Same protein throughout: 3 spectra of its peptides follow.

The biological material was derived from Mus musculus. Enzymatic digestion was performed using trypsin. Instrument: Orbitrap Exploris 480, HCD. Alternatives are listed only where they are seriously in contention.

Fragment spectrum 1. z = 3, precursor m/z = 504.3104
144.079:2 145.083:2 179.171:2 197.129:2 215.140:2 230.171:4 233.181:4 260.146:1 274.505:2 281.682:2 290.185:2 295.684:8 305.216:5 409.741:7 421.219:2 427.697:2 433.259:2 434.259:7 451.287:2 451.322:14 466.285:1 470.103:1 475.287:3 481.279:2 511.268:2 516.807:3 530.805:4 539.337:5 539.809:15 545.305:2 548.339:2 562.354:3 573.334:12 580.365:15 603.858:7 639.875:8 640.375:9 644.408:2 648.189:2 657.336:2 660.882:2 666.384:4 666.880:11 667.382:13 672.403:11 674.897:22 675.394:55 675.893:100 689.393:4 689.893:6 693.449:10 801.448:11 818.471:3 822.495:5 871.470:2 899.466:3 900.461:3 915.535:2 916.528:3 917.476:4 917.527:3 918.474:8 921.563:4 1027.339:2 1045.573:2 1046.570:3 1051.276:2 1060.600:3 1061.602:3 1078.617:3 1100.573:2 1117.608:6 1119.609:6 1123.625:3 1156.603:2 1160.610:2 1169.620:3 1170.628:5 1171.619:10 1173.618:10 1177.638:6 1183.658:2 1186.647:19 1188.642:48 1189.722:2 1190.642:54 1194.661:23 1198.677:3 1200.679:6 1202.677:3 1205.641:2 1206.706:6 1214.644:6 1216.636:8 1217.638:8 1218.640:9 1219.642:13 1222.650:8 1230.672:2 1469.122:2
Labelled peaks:
- 281.682: y2-H2O²⁺
- 295.684: b2²⁺
- 305.216: tag ion
- 409.741: b4²⁺
- 434.259: b1
- 451.322: y1
- 466.285: b5²⁺
- 530.805: b6²⁺
- 539.337: y6²⁺
- 562.354: y2-H2O
- 573.334: b2-NH3
- 580.365: y2
- 672.403: b3-NH3
- 693.449: y3
- 801.448: b4-NH3
- 818.471: b4
- 822.495: y4
- 921.563: y5
- 1060.600: b6
- 1061.602: b6+i
ID: [TMTpro]-ERVELEK[TMTpro], near certain

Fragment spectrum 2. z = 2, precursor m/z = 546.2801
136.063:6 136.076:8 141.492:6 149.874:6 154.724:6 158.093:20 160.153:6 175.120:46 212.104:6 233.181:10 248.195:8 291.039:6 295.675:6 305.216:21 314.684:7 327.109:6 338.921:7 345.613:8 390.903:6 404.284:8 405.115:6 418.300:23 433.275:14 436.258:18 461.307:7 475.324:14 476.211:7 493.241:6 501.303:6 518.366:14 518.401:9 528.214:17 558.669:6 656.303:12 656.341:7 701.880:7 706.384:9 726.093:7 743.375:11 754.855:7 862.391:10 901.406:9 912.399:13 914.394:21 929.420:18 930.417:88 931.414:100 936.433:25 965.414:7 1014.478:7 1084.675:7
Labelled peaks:
- 136.076: imm Y
- 158.093: y1-NH3
- 175.120: y1
- 305.216: tag ion
- 436.258: b1
- 476.211: y5-NH3
- 493.241: y5
- 656.303: y6
- 656.341: b3
- 743.375: b4
ID: [TMTpro]-MYGSSSR, very likely

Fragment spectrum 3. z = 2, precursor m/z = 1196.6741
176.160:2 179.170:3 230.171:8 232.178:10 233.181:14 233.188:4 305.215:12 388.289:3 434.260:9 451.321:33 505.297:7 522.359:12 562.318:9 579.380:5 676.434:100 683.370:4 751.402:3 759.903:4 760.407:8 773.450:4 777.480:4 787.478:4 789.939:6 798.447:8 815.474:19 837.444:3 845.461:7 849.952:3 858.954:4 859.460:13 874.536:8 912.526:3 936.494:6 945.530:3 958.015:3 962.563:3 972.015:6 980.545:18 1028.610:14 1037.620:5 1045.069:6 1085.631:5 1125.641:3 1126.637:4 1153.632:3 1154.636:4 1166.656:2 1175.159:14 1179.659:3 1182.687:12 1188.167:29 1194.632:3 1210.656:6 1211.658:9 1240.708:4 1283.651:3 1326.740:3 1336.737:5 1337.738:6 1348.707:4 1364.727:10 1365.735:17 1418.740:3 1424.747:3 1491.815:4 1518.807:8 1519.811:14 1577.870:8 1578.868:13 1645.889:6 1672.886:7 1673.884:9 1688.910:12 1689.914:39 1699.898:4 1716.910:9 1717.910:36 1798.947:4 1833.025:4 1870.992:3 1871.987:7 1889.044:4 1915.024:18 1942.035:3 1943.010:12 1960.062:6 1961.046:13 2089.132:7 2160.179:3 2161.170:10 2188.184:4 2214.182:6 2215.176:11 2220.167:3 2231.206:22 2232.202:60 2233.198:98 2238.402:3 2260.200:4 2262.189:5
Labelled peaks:
- 305.215: tag ion
- 434.260: b1
- 451.321: y1
- 505.297: b2
- 522.359: y2
- 562.318: b3
- 579.380: y3
- 676.434: y4
- 759.903: b14²⁺
- 760.407: b14²⁺+i
- 777.480: y5
- 787.478: a5
- 798.447: b5-NH3
- 815.474: b5
- 849.952: b16-H2O²⁺
- 858.954: b16²⁺
- 874.536: y6
- 912.526: b6
- 1028.610: y8
- 1085.631: y9
- 1125.641: a9
- 1126.637: a9+i
- 1153.632: b9
- 1154.636: b9+i
- 1182.687: y10
- 1188.167: precursor-NH3²⁺
- 1210.656: b10
- 1326.740: y12
- 1336.737: a12
- 1337.738: a12+i
- 1364.727: b12
- 1518.807: b14
- 1519.811: b14+i
- 1577.870: y15
- 1578.868: y15+i
- 1688.910: a16
- 1716.910: b16
- 1870.992: b18
- 1942.035: b19
ID: [TMTpro]-EAGPRPPGSGPGPGPTPGAK[TMTpro], near certain

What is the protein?
Protein bassoon (Bsn, O88737).